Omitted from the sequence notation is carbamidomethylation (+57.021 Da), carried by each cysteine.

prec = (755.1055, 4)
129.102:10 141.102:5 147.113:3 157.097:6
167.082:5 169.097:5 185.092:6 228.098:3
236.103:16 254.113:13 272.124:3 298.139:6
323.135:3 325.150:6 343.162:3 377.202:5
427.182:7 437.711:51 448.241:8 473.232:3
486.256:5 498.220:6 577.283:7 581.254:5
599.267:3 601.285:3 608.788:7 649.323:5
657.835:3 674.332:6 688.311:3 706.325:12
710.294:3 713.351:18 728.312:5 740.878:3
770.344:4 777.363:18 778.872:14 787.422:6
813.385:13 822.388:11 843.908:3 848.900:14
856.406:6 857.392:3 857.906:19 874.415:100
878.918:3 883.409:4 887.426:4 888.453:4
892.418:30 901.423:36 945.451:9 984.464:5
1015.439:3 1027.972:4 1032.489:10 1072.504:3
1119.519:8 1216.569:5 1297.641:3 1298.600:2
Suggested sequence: KLEDSTITGSHQQMSASPSSAPAEEATEK 0.99
Elemental formula: C123H201N35O51S
Mass error: -0.1 ppm
Bond coverage: 19 of 28
Measured neutral mass: 3016.393 Da
Identified fragments: 874.415 (y8); 437.711 (y8++); 901.423 (b17++); 892.418 (b17-H2O++); 857.906 (b16++); 777.363 (y7); 713.351 (b13++); 778.872 (b14++); 848.900 (b16-H2O++); 254.113 (internal SPS-H2O); 813.385 (b15-H2O++); 706.325 (y6); 822.388 (b15++); 1032.489 (y10); 129.102 (y1-H2O); 945.451 (y9); 448.241 (y4); 1119.519 (y11); 577.283 (y5); 427.182 (internal PAEE); 608.788 (y12++); 787.422 (b7); 185.092 (internal SP); 157.097 (internal SP-CO); 298.139 (internal PAE); 856.406 (y8-H2O); 674.332 (b6); 498.220 (internal PAEEA); 169.097 (internal AP); 377.202 (y3); 486.256 (b4); 141.102 (internal AP-CO); 649.323 (b12++); 1216.569 (y12); 984.464 (b19-H2O++); 167.082 (internal SP-H2O); 1027.972 (b20-H2O++); 599.267 (internal PAEEAT); 272.124 (internal SPS); 343.162 (internal SASP); 688.311 (y6-H2O); 1297.641 (b12); 601.285 (b17+++); 857.392 (b25+++); 473.232 (y9++); 1072.504 (b21++); 147.113 (y1)

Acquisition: Ion dissociation was performed by HCD. Origin: chemical peptide synthesis.